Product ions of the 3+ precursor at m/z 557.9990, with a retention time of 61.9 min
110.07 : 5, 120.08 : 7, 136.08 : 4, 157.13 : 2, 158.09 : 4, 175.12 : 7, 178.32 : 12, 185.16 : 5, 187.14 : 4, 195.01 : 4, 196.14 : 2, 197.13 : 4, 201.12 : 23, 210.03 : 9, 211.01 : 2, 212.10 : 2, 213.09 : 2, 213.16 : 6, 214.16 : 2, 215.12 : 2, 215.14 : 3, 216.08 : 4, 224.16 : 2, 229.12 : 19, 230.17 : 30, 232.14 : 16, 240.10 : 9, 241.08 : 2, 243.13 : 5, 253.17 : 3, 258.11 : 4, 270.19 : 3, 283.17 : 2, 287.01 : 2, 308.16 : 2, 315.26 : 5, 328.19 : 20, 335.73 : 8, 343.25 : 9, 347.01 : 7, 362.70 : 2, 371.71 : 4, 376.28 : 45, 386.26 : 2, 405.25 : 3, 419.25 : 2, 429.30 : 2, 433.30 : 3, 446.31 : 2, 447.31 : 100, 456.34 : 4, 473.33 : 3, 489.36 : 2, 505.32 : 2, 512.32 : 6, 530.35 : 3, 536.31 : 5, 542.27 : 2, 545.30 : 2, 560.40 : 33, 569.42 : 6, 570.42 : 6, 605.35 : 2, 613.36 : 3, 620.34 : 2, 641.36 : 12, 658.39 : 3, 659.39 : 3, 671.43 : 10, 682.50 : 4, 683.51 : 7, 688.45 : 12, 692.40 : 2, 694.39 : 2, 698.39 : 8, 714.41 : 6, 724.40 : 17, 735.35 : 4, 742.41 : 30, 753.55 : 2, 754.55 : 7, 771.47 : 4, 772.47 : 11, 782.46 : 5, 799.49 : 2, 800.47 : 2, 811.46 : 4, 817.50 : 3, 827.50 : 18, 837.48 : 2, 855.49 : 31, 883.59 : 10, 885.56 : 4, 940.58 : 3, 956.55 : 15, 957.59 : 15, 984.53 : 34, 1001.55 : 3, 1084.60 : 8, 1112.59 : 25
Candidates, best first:
#1 IRLEETLEQLAK[+229.1629] (firm, 99%)
PTMs: a TMT 6/10/11-plex tag on K12 | Molecular formula: C71[13C]4H131N18[15N]O23 | Precursor error: -1.1 ppm | Explained intensity: 57% | Backbone bonds with an ion: 9 of 11 | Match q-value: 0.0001 | Organism: Homo sapiens
Assigned peaks:
- internal TL-CO, 187.14
- internal TL-H2O, 197.13
- internal TL, 215.14
- y2++, 224.16
- cleaved tag, 230.17
- internal EQ-H2O, 240.10
- internal LE, 243.13
- b2-NH3+, 253.17
- internal EQ, 258.11
- b2+, 270.19
- b6-H2O++, 362.70
- b6++, 371.71
- y1+, 376.28
- b7-H2O++, 419.25
- y2-H2O+, 429.30
- y2+, 447.31
- b4+, 512.32
- y3+, 560.40
- a5+, 613.36
- b5+, 641.36
- y4-NH3+, 671.43
- y4+, 688.45
- a6+, 714.41
- b6-H2O+, 724.40
- b6+, 742.41
- y5-H2O+, 799.49
- y5-NH3+, 800.47
- y5+, 817.50
- a7+, 827.50
- b7-H2O+, 837.48
- b7+, 855.49
- b8+, 984.53
- a9+, 1084.60
- b9+, 1112.59

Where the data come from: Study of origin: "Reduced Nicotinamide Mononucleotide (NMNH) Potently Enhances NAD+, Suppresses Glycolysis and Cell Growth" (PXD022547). Species: Homo sapiens. Experimental condition: material: cultured cells. The peptides come from proteins digested with trypsin. Instrument: Orbitrap Fusion Lumos (fragmentation by HCD).